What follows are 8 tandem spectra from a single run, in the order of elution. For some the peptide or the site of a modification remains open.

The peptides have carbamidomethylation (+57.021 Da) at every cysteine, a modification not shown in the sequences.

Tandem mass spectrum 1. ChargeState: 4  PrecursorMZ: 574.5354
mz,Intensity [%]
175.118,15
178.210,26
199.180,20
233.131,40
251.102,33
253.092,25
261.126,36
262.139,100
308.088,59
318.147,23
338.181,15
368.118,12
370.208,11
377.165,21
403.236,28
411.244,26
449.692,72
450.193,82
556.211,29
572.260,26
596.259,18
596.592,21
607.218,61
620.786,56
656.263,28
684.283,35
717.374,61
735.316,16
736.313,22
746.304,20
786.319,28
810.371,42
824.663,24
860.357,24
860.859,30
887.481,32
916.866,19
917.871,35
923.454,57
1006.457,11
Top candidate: ISHVINYDIPHDTESYVHR [0.90]
Fragment assignments: 175.118 -> y1; 411.244 -> y3; 1006.457 -> y8; 572.260 -> y9++; 620.786 -> y10++; 338.181 -> b3

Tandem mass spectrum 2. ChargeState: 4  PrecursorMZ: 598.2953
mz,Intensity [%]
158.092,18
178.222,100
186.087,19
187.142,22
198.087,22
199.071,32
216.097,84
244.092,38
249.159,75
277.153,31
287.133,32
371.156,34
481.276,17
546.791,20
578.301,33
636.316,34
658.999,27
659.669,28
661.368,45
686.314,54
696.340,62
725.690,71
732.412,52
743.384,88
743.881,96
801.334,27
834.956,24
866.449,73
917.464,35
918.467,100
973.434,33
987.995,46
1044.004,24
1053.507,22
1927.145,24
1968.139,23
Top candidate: TNAENEFVTIKKDVDGAYM(ox)TK [0.90]
Fragment assignments: 686.314 -> y6; 801.334 -> y7; 636.316 -> y11++; 743.384 -> y13++; 866.449 -> y15++; 987.995 -> y17++; 658.999 -> y17+++; 725.690 -> y19+++; 216.097 -> b2; 287.133 -> b3; 1044.004 -> y18-NH3++; 198.087 -> b2-H2O; 199.071 -> b2-NH3; 244.092 -> DGA internal; 743.881 -> y13++ isotope

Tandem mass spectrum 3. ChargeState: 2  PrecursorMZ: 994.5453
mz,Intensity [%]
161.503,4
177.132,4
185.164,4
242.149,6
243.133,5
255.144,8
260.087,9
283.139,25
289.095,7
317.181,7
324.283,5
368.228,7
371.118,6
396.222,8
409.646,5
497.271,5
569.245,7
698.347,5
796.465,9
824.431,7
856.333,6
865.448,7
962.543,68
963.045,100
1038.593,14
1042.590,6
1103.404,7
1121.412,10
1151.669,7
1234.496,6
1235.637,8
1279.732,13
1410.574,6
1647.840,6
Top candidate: RVLQGLEIELQSQLSM(ox)K [0.90]
Fragment assignments: 796.465 -> b7; 1038.593 -> b9; 1151.669 -> b10; 1279.732 -> b11; 317.181 -> y3-CH4SO; 962.543 -> precursor-CH4SO++; 963.045 -> precursor-CH4SO++ isotope

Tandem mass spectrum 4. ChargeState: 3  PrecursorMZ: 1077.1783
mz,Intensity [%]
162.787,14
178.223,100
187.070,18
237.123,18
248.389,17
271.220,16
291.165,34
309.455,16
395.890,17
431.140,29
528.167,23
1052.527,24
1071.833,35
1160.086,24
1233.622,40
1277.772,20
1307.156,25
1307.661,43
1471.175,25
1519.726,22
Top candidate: DAEDWFFSKTEELNREVATNSELVQSGK [0.90]
Fragment assignments: 291.165 -> y3; 1052.527 -> y19++; 1160.086 -> y21++; 1233.622 -> y22++; 1307.156 -> y23++; 187.070 -> b2; 431.140 -> b4; 1307.661 -> y23++ isotope

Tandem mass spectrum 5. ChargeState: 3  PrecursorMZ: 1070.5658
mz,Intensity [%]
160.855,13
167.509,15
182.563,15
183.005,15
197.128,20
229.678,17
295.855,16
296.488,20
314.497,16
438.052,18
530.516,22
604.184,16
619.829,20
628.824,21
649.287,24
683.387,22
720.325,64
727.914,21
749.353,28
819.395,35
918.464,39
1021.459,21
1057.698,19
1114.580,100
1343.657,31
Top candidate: ARAVGIDLGTTNSVVAVLEGGDPVVVANSEGSR [0.90]
Fragment assignments: 649.287 -> y6; 720.325 -> y7; 819.395 -> y8; 918.464 -> y9; 1114.580 -> y11; 1343.657 -> y14; 683.387 -> b7; 628.824 -> b13++; 727.914 -> b15++; 619.829 -> b13-H2O++; 197.128 -> PV internal

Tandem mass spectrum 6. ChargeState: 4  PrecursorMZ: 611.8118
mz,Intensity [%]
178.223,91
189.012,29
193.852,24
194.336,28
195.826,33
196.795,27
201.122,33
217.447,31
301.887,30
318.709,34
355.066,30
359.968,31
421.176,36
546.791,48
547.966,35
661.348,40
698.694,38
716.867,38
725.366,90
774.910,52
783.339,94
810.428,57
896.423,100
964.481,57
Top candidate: CHIDLSGIVEEVKAQYDAVAAR [0.60]; or none of these [0.40]
Fragment assignments: 964.481 -> y9; 546.791 -> y10++; 725.366 -> y13++; 783.339 -> b7; 896.423 -> b8; 201.122 -> LS internal

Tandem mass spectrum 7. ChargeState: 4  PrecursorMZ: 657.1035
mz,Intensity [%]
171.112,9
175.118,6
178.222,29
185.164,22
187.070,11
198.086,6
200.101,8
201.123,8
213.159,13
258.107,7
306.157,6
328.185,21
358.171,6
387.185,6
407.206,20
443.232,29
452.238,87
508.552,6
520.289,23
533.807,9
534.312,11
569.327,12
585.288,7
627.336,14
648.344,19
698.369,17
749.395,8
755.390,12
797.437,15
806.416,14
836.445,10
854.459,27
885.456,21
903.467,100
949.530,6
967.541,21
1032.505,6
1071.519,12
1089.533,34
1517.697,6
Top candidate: LVDIGEAVGIVAAQSIGEPGTQLTMR [0.99]
Fragment assignments: 175.118 -> y1; 306.157 -> y2; 407.206 -> y3; 520.289 -> y4; 648.344 -> y5; 749.395 -> y6; 806.416 -> y7; 903.467 -> y8; 452.238 -> y8++; 1032.505 -> y9; 1089.533 -> y10; 213.159 -> b2; 328.185 -> b3; 627.336 -> b6; 698.369 -> b7; 797.437 -> b8; 854.459 -> b9; 967.541 -> b10; 885.456 -> y8-H2O; 443.232 -> y8-H2O++; 1071.519 -> y10-H2O; 836.445 -> b9-H2O; 949.530 -> b10-H2O; 185.164 -> a2; 171.112 -> IG internal; 187.070 -> GE internal; 200.101 -> AQ internal; 201.123 -> SI internal; 258.107 -> GEA internal; 358.171 -> AAQS internal; 387.185 -> SIGE internal

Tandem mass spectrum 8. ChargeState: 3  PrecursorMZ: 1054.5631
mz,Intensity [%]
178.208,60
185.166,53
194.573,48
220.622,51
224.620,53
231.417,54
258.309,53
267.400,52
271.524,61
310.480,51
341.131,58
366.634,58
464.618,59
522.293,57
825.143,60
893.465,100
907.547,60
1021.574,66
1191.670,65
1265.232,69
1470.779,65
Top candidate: VLDELTLARTDLEMQIEGLKEELAYLR [0.60]; or none of these [0.40]
Fragment assignments: 522.293 -> y4; 893.465 -> y7; 1021.574 -> y8; 1191.670 -> y10; 185.166 -> a2

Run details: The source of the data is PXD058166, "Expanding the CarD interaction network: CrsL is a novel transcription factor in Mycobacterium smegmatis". Biological source: Mycolicibacterium smegmatis. The peptides result from digestion with trypsin. The peptide ions were fragmented by HCD; the mass spectrometer was Orbitrap Fusion Lumos.